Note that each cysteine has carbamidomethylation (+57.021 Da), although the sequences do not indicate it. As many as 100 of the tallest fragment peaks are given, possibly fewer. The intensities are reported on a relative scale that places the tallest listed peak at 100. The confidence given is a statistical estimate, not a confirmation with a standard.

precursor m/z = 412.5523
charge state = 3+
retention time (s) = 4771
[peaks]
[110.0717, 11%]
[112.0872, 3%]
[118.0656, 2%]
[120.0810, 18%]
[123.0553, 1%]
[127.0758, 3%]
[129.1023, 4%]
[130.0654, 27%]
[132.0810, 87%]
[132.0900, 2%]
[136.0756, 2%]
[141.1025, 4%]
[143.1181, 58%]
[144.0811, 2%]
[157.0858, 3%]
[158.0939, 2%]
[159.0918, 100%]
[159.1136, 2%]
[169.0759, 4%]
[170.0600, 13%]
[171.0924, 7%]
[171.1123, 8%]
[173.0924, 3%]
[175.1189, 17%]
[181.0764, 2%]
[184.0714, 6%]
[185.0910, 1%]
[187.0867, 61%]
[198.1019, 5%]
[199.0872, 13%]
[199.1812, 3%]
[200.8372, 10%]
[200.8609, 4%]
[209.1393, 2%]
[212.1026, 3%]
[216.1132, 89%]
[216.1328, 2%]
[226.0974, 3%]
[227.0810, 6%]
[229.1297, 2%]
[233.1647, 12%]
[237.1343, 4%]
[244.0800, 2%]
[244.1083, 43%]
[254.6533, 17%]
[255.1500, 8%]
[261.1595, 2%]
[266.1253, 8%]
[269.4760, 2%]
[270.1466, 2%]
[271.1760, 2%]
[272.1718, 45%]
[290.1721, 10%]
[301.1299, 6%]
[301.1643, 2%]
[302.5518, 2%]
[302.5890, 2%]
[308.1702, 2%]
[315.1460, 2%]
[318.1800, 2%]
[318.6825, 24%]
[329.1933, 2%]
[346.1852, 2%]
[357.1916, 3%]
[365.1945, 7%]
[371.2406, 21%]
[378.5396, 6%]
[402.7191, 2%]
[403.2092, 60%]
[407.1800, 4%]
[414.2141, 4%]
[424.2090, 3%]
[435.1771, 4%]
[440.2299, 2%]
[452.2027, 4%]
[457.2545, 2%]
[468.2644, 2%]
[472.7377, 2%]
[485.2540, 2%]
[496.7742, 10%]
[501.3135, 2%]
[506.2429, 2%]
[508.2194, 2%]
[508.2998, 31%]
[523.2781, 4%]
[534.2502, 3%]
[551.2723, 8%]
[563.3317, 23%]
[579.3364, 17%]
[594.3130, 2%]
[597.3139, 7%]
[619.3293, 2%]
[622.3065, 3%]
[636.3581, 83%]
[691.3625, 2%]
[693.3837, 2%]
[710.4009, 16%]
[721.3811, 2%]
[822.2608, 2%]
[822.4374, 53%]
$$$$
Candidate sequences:
1) GWGIWGAHVPR (confidence 99%)
Monoisotopic mass: 1234.6360 Da
Intensity explained: 62%
Bonds covered: 9 of 10
Protein: Peptidoglycan-recognition protein (PGRP-SC2, E2RYF5)
Taxon: Tenebrio molitor
Residues the ladder does not order: G1-W2
Peak assignments: 110.0717 Imm-H; 112.0872 Imm-R-NH3; 143.1181 int GI-CO; 158.0939 y1-NH3; 159.0918 Imm-W; 171.1123 int GI; 175.1189 y1; 209.1393 int HV-CO; 216.1132 a2; 226.0974 b2-H2O; 237.1343 int HV; 244.1083 b2; 254.6533 y4++; 266.1253 int GAH; 272.1718 y2; 290.1721 y5++; 301.1299 b3; 308.1702 int AHV; 315.1460 int WGA; 318.6825 y6++; 357.1916 int WGI; 365.1945 int GAHV; 371.2406 y3; 403.2092 y7-NH3++; 414.2141 b4; 452.2027 int WGAH; 468.2644 y8++; 496.7742 y9++; 508.2998 y4; 579.3364 y5; 619.3293 y6-NH3; 636.3581 y6; 822.4374 y7

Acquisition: The sample derives from Tenebrio molitor. Recorded for this sample: material: ovary; time: 1 days post-eclosion. The digestion used trypsin. MS instrument: Q Exactive HF | fragmentation: HCD.